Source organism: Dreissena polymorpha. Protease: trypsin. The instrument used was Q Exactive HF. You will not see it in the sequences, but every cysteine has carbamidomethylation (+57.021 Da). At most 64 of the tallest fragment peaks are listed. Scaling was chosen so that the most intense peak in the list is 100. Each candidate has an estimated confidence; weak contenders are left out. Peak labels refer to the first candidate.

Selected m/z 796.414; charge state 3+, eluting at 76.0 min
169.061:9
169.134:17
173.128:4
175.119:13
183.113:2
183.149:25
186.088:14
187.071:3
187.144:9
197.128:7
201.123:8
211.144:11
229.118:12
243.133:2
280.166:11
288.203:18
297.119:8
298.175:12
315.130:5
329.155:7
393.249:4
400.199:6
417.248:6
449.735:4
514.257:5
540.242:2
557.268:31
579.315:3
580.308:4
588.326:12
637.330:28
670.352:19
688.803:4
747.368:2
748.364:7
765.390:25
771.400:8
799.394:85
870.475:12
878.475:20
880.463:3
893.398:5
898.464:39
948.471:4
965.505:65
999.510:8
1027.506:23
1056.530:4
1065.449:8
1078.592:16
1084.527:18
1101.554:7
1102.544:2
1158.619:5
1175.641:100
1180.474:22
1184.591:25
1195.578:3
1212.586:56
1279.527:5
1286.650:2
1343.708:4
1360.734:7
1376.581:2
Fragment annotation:
- y1, 175.119
- y2, 288.203
- y3, 417.248
- y4, 580.308
- y5, 637.330
- y6, 765.390
- y7, 878.475
- y8, 965.505
- y9, 1078.592
- y10, 1175.641
- y10++, 588.326
- y12, 1360.734
- b3, 329.155
- b5, 557.268
- b6, 670.352
- b7, 799.394
- b7++, 400.199
- b8, 898.464
- b8++, 449.735
- b9, 1027.506
- b9++, 514.257
- b10, 1084.527
- b11, 1212.586
- y6-NH3, 748.364
- y8-NH3, 948.471
- y10-NH3, 1158.619
- y10-H2O++, 579.315
- b5-NH3, 540.242
- a7, 771.400
- a9, 999.510
- a10, 1056.530
- a11, 1184.591
- int EG-H2O, 169.061
- int LS-CO, 173.128
- int LS-H2O, 183.113
- int PL-CO, 183.149
- int GQ, 186.088
- int EG, 187.071
- int LS, 201.123
- int PL, 211.144
- int DL, 229.118
- int LE, 243.133
- int PLS-H2O, 280.166
- int EGQ-H2O, 297.119
- int PLS, 298.175
- int EGQ, 315.130
First choice: RGDLDLEVEGQPLSLQGYELR
Confidence: 99%
Other possibilities: none in contention
Modified residues: none
Molecular formula: C103H167N29O36
Backbone bonds with an ion: 17 of 20
Source protein: Sushi, von Willebrand factor type A, EGF and pentraxin domain-containing protein 1 (DPMN_082738, A0A9D3Y9T2)
Taxon: Dreissena polymorpha
Stretches of unproven order: R1-D3, L4-D5